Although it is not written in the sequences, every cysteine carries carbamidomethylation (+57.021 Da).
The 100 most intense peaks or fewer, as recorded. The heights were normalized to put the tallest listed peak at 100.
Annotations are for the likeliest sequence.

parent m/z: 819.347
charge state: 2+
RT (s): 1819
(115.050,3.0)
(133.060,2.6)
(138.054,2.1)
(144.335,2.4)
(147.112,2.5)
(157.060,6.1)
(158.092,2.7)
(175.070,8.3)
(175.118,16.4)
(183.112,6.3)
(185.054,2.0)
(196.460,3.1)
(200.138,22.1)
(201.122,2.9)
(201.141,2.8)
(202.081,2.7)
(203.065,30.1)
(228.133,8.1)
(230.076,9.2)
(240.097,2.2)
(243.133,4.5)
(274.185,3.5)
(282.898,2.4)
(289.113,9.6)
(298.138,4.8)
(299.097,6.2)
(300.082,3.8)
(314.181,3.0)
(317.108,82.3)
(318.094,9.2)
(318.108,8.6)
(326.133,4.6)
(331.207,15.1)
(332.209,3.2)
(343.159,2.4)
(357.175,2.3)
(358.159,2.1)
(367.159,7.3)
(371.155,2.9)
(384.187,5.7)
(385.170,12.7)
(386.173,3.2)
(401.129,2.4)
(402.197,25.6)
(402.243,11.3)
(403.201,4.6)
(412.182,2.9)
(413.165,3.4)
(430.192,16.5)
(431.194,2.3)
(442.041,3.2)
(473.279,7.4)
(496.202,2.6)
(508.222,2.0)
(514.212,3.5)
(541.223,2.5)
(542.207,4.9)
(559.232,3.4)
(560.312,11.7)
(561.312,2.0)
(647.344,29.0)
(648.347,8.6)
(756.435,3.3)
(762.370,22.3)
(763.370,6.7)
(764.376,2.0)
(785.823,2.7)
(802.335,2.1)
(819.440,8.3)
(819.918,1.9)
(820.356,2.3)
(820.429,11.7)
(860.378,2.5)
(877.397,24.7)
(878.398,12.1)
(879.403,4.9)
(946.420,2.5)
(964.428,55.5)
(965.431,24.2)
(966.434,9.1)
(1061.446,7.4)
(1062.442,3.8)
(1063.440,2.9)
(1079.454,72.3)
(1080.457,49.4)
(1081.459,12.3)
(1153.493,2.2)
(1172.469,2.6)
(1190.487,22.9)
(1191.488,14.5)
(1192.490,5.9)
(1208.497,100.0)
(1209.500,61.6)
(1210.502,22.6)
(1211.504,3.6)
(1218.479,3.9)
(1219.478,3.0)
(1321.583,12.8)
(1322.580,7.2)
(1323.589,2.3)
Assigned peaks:
175.118 y1
274.185 y2
331.207 y3
402.243 y4
473.279 y5
560.312 y6
647.344 y7
762.370 y8
877.397 y9
964.428 y10
1079.454 y11
1208.497 y12
1321.583 y13
203.065 b2
317.108 b3
430.192 b4
559.232 b5
158.092 y1-NH3
314.181 y3-NH3
946.420 y10-H2O
1061.446 y11-H2O
1190.487 y12-H2O
185.054 b2-H2O
299.097 b3-H2O
300.082 b3-NH3
412.182 b4-H2O
413.165 b4-NH3
541.223 b5-H2O
542.207 b5-NH3
175.070 a2
289.113 a3
402.197 a4
200.138 internal NI-CO
202.081 internal DN-CO
228.133 internal NI
230.076 internal DN
243.133 internal IE
318.094 internal DSD
343.159 internal DNI
357.175 internal NIE
358.159 internal IED
201.141 internal NI-CO iso1
318.108 b3 iso1
332.209 y3 iso1
403.201 a4 iso1
431.194 b4 iso1
561.312 y6 iso1
648.347 y7 iso1
763.370 y8 iso1
764.376 y8 iso2
878.398 y9 iso1
879.403 y9 iso2
965.431 y10 iso1
966.434 y10 iso2
1062.442 y11-H2O iso1
1063.440 y11-H2O iso2
1080.457 y11 iso1
1081.459 y11 iso2
1191.488 y12-H2O iso1
1192.490 y12-H2O iso2
1209.500 y12 iso1
1210.502 y12 iso2
1211.504 y12 iso3
1322.580 y13 iso1
1323.589 y13 iso2
Possible peptides: {"SDNIEDSDDSSAAGVR": 0.99}
Mods: none | Share of listed intensity explained: 88% | Backbone bonds with an ion: 14 of 15 | Protein's organism: Sparus aurata | Residues the ladder does not order: S1-D2

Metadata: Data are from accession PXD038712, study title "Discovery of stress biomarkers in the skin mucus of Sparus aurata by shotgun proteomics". Sample species: Sparus aurata. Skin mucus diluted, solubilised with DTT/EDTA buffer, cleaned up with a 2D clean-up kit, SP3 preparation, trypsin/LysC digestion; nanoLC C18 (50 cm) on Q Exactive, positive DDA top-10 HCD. Sample conditions: material: skin mucus; treatment: hypoxia. Proteins were proteolysed with trypsin. These spectra were measured on Q Exactive.